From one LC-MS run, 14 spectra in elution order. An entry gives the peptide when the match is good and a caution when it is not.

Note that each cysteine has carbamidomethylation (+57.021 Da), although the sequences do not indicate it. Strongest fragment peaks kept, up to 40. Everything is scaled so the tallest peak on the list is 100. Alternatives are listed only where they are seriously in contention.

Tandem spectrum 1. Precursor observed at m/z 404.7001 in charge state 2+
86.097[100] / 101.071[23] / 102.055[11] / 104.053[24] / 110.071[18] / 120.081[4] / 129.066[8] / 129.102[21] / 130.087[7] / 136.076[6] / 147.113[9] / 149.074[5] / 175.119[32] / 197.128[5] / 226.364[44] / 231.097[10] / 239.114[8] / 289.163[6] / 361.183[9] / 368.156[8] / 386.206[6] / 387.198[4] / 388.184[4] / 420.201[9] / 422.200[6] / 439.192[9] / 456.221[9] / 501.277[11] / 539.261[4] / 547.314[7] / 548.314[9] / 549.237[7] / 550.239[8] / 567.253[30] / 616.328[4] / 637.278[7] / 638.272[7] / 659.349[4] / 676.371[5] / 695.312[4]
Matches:
1) AGLDYNR: leaning
Ions assigned: 86.10 = L/I immonium, 101.07 = a2+, 129.07 = b2+, 136.08 = Y immonium, 175.12 = y1+, 289.16 = y2+, 549.24 = y4-H2O+, 567.25 = y4+

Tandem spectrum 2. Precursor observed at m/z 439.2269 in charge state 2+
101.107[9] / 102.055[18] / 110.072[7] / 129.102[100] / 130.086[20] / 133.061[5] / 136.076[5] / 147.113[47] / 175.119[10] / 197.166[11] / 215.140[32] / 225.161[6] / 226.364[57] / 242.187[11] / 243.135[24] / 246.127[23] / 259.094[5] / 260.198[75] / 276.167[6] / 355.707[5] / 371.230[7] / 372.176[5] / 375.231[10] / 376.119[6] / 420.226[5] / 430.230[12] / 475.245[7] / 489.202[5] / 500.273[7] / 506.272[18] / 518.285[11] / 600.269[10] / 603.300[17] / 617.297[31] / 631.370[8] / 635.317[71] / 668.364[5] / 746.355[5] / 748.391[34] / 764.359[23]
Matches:
1) LEEMVTR: fairly confident
Modifications: none
Calculated monoisotopic mass: 876.4375 Da
Intensity explained: 33%
Backbone bonds with an ion: 6 of 6
Organism: Homo sapiens
Ions assigned: 102.06 = E immonium, 175.12 = y1+, 215.14 = a2+, 243.14 = b2+, 276.17 = y2+, 372.18 = b3+, 375.23 = y3+, 489.20 = EEMV internal, 506.27 = y4+, 617.30 = y5-H2O+, 635.32 = y5+, 746.36 = y6-H2O+, 764.36 = y6+

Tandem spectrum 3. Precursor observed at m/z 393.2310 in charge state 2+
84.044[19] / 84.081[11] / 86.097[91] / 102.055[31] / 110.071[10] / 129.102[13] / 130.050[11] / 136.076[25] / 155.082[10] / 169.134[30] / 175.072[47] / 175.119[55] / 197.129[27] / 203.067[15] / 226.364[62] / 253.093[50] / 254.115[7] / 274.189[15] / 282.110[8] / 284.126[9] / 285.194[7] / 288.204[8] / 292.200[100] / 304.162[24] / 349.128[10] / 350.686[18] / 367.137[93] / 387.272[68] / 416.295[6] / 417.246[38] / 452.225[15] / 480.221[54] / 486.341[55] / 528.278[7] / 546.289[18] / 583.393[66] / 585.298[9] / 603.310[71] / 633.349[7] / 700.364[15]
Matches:
1) DSPVIVR: fairly confident
Modifications: none
Calculated monoisotopic mass: 784.4443 Da
Intensity explained: 47%
Backbone bonds with an ion: 5 of 6
Organism: Homo sapiens
Ions assigned: 86.10 = L/I immonium, 169.13 = PV-CO internal, 175.07 = a2+, 175.12 = y1+, 197.13 = PV internal, 203.07 = b2+, 274.19 = y2+, 282.11 = b3-H2O+, 292.20 = y5++, 387.27 = y3+, 486.34 = y4+, 583.39 = y5+
Another precursor seems to contribute: DHNIPGELER/3 at m/z 393.86, with 253.09 = b2+, 304.16 = y2+, 367.14 = b3+, 417.25 = y3+, 480.22 = b4+, 546.29 = y4+, 603.31 = y5+, 700.36 = y6+

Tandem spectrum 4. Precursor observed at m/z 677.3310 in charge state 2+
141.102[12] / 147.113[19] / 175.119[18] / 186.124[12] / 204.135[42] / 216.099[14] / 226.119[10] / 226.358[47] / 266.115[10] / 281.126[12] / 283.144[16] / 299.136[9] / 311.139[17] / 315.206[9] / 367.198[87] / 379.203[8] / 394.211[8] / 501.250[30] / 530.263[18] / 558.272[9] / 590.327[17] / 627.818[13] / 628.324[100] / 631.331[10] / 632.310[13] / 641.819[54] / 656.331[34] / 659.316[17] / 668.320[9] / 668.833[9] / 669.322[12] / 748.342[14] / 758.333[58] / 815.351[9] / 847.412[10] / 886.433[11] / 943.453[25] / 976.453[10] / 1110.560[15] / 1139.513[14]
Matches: no reliable match

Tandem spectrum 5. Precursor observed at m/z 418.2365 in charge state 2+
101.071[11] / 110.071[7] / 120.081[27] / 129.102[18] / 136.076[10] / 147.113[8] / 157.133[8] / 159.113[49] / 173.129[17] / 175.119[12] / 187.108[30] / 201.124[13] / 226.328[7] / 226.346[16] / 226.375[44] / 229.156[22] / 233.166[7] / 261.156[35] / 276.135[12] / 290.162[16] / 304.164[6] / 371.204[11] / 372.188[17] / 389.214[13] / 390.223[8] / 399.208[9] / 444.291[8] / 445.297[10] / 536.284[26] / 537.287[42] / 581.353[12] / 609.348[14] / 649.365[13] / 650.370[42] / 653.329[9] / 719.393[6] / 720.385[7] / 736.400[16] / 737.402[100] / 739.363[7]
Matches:
1) VSLFNQK: fairly confident
2) VSLFQNK: doubtful
Modifications: none
Calculated monoisotopic mass: 834.4600 Da
Intensity explained: 32%
Backbone bonds with an ion: 5 of 6
Organism: Homo sapiens
Ions assigned under the best match: 101.07 = Q immonium, 120.08 = F immonium, 129.10 = y1-H2O+, 147.11 = y1+, 159.11 = a2+, 187.11 = b2+, 371.20 = y3-H2O+, 372.19 = y3-NH3+, 389.21 = y3+, 536.28 = y4+, 649.37 = y5+, 736.40 = y6+

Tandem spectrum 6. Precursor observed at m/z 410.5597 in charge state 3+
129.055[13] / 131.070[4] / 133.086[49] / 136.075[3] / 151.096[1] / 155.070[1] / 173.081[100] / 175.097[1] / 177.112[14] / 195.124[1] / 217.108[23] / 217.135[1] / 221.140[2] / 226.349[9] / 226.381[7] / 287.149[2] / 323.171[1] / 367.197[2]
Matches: unknown

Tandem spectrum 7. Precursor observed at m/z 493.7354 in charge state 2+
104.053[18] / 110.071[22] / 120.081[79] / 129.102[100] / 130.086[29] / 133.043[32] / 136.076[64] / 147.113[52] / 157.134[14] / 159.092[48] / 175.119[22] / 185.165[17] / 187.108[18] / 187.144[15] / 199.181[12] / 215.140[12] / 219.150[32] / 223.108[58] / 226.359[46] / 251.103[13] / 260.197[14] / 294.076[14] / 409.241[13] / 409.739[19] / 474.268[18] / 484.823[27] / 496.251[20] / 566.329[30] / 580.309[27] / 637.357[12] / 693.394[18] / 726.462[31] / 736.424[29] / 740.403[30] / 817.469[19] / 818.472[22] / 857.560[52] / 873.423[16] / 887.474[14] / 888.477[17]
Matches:
1) LTLHDLCD: tentative
Ions assigned: 110.07 = H immonium, 133.04 = C(cam) immonium, 187.14 = a2+, 215.14 = b2+, 294.08 = y2+, 580.31 = b5+, 693.39 = b6+

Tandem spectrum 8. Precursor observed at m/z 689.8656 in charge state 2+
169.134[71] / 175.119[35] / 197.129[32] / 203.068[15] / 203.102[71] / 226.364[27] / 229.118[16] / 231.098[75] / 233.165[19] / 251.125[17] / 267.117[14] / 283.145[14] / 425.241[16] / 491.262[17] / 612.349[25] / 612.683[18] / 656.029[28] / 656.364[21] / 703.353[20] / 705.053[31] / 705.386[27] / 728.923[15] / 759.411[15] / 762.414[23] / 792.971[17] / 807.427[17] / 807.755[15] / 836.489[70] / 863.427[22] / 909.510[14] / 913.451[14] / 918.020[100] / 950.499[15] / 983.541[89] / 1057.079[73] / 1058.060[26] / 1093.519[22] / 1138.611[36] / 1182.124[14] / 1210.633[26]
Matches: unidentified

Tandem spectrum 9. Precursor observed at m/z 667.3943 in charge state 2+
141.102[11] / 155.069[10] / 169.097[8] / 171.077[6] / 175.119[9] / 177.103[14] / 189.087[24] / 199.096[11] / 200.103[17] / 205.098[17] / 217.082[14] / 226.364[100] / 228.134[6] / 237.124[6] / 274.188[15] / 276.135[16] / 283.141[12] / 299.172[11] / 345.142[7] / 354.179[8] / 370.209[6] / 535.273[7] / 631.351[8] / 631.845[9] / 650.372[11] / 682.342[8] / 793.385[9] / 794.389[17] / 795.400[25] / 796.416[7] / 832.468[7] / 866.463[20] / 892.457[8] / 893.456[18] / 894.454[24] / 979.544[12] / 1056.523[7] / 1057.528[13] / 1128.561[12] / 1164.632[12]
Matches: unassigned
Some peaks fit a peptide that may have been co-isolated: APGQLALFSVSDK/2 at m/z 666.86, with 169.10 = b2+, 354.18 = b4+, 535.27 = y5+, 682.34 = y6+, 866.46 = y8+, 979.54 = y9+, 1164.63 = y11+

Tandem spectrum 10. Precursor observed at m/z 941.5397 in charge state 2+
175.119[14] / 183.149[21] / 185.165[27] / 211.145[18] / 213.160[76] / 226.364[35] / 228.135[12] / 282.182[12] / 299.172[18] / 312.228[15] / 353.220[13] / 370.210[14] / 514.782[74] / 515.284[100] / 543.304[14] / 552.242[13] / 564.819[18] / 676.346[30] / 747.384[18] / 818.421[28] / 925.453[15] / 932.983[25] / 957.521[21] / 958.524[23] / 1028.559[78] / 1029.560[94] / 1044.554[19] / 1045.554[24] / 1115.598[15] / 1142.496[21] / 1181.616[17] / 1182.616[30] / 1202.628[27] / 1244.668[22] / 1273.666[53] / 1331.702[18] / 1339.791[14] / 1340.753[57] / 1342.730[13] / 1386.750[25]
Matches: no peptide assigned

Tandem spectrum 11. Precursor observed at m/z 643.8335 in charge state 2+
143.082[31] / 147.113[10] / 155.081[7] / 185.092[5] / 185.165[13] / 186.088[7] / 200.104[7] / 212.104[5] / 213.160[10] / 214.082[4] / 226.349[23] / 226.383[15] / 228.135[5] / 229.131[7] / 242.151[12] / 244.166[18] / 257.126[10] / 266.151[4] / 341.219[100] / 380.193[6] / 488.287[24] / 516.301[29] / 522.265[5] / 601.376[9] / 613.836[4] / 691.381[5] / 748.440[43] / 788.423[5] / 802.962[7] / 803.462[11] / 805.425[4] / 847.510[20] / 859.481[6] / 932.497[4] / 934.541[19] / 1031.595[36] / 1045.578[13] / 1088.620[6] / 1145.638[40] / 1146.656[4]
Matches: unassigned

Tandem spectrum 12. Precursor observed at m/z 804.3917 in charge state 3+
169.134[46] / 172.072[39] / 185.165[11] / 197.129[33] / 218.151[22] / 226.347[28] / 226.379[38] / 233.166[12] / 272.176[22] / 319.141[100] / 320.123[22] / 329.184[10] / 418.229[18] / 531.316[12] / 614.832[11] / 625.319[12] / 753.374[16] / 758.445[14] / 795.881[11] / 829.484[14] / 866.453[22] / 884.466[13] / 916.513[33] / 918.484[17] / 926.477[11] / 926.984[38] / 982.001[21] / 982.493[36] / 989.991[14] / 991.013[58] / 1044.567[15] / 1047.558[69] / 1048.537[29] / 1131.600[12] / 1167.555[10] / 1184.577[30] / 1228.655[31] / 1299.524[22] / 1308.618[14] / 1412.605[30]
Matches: unassigned

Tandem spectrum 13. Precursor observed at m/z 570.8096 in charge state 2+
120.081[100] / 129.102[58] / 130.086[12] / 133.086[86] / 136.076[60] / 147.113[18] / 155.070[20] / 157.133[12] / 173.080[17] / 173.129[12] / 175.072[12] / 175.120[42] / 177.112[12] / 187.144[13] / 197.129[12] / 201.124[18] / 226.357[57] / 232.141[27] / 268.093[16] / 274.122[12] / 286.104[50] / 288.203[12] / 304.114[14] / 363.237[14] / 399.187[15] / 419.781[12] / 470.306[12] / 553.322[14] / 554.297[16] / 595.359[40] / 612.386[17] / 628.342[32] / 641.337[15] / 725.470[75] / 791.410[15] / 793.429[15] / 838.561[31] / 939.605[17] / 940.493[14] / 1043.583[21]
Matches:
1) LSFSMSLLSR: tentative
Ions assigned: 120.08 = F immonium, 173.13 = a2+, 175.12 = y1+, 201.12 = b2+, 470.31 = y4-H2O+, 793.43 = y7+, 940.49 = y8+

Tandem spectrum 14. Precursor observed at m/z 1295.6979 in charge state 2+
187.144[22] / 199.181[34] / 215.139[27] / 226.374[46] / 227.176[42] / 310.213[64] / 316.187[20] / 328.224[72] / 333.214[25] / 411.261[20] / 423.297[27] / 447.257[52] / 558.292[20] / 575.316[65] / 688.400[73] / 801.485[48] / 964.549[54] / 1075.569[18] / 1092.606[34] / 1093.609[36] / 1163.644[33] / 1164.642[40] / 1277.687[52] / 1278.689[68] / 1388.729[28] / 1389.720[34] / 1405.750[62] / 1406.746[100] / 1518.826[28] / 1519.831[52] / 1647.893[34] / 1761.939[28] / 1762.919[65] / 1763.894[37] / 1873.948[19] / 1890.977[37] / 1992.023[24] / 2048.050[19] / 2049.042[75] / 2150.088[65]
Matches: none found
Some peaks fit a peptide that may have been co-isolated: IITITGTQDQIQNAQYLLQNSVK/2 at m/z 1295.20, with 227.18 = b2+, 328.22 = b3+, 333.21 = y3+, 447.26 = y4+, 575.32 = y5+, 688.40 = y6+, 801.49 = y7+, 964.55 = y8+, 1092.61 = y9+, 1163.64 = y10+, 1277.69 = y11+, 1405.75 = y12+, 1518.83 = y13+, 2048.05 = y18+

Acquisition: Source organism: Homo sapiens. Sample details: strain: MCF7; material: cells; extract: pan-14-3-3 immunoprecipitation. Proteolysis: trypsin. Fragmentation was carried out by HCD, with Orbitrap Exploris 480 as the instrument.